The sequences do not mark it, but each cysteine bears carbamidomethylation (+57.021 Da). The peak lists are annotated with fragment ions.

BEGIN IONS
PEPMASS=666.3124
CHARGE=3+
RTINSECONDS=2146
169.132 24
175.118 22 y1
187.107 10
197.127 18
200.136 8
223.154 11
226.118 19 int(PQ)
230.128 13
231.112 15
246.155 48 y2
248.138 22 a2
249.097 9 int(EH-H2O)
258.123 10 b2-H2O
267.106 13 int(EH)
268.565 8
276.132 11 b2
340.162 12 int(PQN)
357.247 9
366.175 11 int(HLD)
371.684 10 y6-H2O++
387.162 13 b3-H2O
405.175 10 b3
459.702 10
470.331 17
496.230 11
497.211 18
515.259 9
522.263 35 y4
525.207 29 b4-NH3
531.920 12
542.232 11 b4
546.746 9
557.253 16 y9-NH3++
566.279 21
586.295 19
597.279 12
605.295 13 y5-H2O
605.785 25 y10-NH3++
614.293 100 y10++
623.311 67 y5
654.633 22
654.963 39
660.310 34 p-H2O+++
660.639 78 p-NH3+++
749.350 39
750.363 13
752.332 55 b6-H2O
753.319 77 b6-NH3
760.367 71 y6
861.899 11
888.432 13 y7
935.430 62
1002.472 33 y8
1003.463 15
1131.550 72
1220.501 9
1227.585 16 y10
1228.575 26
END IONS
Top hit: QFEHLDPQNQHTFEAR
P(correct): 99%
Not ruled out: nothing close
Modifications: none; Elemental formula: C87H125N27O28; Monoisotopic mass: 1995.9187 Da; Backbone bonds with an ion: 11 of 15; Precursor neutral mass: 1995.915 Da; Order not fixed by the main ion series: Q1-F2, L5-D6, P7-Q8, F13-E14

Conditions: The sample was prepared from Homo sapiens. Conditions of this sample: material: retinal pigment epithelium, organelle-enriched fraction; clinical group: early AMD (Minnesota Grading System stage 2). The protease used was trypsin. The mass spectrometer was Orbitrap Fusion Lumos.